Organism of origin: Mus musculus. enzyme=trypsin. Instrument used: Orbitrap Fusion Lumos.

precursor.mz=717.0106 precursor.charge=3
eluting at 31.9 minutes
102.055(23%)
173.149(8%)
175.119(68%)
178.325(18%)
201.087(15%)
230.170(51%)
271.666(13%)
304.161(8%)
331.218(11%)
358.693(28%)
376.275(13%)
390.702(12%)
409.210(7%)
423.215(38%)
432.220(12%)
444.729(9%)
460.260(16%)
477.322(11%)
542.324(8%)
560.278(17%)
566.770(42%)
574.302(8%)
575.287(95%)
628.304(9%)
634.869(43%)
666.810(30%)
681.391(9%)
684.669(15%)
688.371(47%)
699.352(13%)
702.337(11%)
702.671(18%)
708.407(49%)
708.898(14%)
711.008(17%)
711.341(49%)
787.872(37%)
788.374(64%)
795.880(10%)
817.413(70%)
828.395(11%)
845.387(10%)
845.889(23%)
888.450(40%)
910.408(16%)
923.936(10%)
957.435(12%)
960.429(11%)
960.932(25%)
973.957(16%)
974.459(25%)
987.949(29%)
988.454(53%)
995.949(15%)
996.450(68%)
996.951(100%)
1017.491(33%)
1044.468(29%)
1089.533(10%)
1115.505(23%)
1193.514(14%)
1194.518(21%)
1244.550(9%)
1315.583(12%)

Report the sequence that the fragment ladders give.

The precursor, m/z 717.0106 with charge state 3+, has neutral mass 2148.010 Da.

y ladder from the C-terminus, baseline water + proton = 19.018:
y1 175.119: +156.101 = R
y2 304.161: +129.042 = E
y3 432.220: +128.059 = Q
y4 560.278: +128.058 = Q
y? 974.459: +414.181 = an unread stretch
Taking the last y ion from MH+ leaves 1174.56 = an unread stretch

b series, read from the N-terminus, starting from a proton (1.007):
b1 331.218: +330.211 = T with the terminal +229.16
b2 460.260: +129.042 = perhaps E
b3 575.287: +115.027 = D
b4 688.371: +113.084 = L/I
b5 817.413: +129.042 = E
b6 888.450: +71.037 = A
b7 1017.491: +129.041 = E

b 1017.491 plus y 974.459 differs from the neutral mass plus two protons by 158.07 = maybe A + S, or G + T; order not shown

These singly charged ions give only part of the sequence: [TMT6plex]-T[gap 129.042]DLEAE[gap 158.07][gap 414.181]QQER. L is written for L/I.

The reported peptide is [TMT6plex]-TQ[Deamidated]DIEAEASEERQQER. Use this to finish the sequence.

129.042: Q[Deamidated], 129.043 by calculation
158.07: AS, 158.069 by calculation
414.181: EER, 414.186 by calculation
Peptide mass: 2148.013 Da (calculated).

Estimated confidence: very strong, 99%
Ion assignments:
575.287,b3
817.413,b5
175.119,y1
788.374,y13++ 13C
988.454,b15++ 13C
230.170,tag ion
711.341,parent-NH3+++
688.371,b4
566.770,y9++
888.450,b6
423.215,y6++
787.872,y13++
1017.491,b7
666.810,y11++
987.949,b15++
1044.468,y8-NH3
358.693,y5++
974.459,y7
102.055,imm. E
1115.505,y9-NH3
711.008,parent-H2O+++
560.278,y4
460.260,b2
201.087,int EA
699.352,y5-NH3
432.220,y3
957.435,y7-NH3
1315.583,y11-NH3
828.395,y6-NH3
331.218,b1
845.387,y14++
1244.550,y10-NH3
304.161,y2